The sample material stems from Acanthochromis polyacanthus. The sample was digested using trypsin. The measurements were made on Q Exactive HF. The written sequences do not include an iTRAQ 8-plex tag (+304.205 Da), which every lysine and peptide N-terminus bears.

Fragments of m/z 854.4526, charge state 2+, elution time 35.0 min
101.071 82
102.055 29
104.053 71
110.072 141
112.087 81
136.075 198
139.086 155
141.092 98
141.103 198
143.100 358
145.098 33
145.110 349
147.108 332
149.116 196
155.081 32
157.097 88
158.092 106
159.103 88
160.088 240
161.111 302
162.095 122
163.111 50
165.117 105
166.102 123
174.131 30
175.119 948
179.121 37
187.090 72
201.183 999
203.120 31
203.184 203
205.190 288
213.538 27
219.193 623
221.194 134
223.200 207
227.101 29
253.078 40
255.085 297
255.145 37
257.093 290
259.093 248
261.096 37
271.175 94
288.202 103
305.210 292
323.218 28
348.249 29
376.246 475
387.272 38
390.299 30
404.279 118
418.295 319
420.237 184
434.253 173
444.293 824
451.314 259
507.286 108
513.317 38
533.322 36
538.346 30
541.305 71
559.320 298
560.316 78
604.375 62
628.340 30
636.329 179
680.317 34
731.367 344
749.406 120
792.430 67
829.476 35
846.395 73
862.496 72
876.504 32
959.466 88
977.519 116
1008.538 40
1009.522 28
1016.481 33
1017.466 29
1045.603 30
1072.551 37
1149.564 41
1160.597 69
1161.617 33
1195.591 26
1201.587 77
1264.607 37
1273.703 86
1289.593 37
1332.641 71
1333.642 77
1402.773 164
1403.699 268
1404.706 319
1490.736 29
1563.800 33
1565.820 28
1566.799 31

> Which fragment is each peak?
175.119	y1 +R
288.202	y2 +L
387.272	y3 +V
444.293	y4 +G
559.320	y5 +N[Deamidated]
731.367	y7 +GD
846.395	y8 +D
959.466	y9 +L
1072.551	y10 +L
1201.587	y11 +E
1332.641	y12 +M
376.246	b1 +A
507.286	b2 +M
636.329	b3 +E
749.406	b4 +L
862.496	b5 +L
977.519	b6 +D
1149.564	b8 +GD
1264.607	b9 +N[Deamidated]
158.092	y1-NH3
271.175	y2-NH3
348.249	a1
102.055	imm E
104.053	imm M
112.087	imm R-NH3
305.210	tag ion
1333.642	y12 iso1

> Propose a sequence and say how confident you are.
1. AMELLDGDN[Deamidated]GVLR (0.99)

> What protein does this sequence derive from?
Copine-3 (A0A3Q1EF75), residues 463 to 475.

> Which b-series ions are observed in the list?
b1, b2, b3, b4, b5, b6, b8 and b9.

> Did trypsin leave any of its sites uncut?
None.

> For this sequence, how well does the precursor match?
We calculate m/z 854.4481, so the error is +5.3 ppm.